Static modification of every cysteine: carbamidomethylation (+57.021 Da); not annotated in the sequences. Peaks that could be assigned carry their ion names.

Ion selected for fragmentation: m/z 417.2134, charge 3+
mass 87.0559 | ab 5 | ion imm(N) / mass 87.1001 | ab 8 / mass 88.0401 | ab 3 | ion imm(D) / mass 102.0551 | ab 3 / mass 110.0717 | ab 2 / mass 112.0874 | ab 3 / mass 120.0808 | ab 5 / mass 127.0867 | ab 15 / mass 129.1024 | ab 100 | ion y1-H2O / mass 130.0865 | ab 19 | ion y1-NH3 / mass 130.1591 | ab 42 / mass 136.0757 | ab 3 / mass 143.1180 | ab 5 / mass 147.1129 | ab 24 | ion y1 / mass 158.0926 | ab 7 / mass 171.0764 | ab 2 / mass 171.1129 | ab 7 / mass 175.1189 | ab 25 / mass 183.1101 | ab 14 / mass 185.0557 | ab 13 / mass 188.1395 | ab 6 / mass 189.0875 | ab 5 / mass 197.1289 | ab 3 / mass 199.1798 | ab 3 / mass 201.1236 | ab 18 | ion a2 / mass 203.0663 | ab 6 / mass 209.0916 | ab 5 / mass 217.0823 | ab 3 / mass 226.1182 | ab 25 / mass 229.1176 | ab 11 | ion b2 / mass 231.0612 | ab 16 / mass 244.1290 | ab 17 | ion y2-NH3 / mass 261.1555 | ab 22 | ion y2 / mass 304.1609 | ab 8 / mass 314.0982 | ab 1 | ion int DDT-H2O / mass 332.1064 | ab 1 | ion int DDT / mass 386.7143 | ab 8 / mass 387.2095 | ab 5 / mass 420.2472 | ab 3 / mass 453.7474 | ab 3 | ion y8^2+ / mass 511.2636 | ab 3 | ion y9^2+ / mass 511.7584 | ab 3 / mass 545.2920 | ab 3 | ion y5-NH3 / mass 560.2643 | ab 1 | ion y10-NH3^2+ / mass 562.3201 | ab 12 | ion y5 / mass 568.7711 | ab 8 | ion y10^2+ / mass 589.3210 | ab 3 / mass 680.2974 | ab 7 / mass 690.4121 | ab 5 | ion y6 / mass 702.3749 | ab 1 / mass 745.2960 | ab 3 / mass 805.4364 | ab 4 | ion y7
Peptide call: LDDTDKSTLNK
Estimated confidence: confident
Modified residues: none
Calculated mass: 1248.6198 Da
Intensity explained: 49%
Residues whose order the peaks leave open: S7-L9

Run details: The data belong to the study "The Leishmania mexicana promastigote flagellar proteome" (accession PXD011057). Sampled organism(s): Leishmania mexicana MHOM/GT/2001/U1103. The study defines the protein composition of the Leishmania mexicana promastigote flagellum. Promastigotes were deflagellated by calcium shock and mechanical shearing; isolated flagella and deflagellated cell bodies were each split into detergent-soluble and detergent-insoluble fractions, and the four fractions were compared by label-free spectral index quantitation (SINQ) to find proteins enriched in each. Sample conditions: run type: fraction series; time: promastigote stage; material: deflagellated cell bodies; extract: detergent-soluble (1% octylglucoside supernatant); fraction: gel slice 3. Proteolytic enzyme: trypsin. Mass spectrometer: Q Exactive.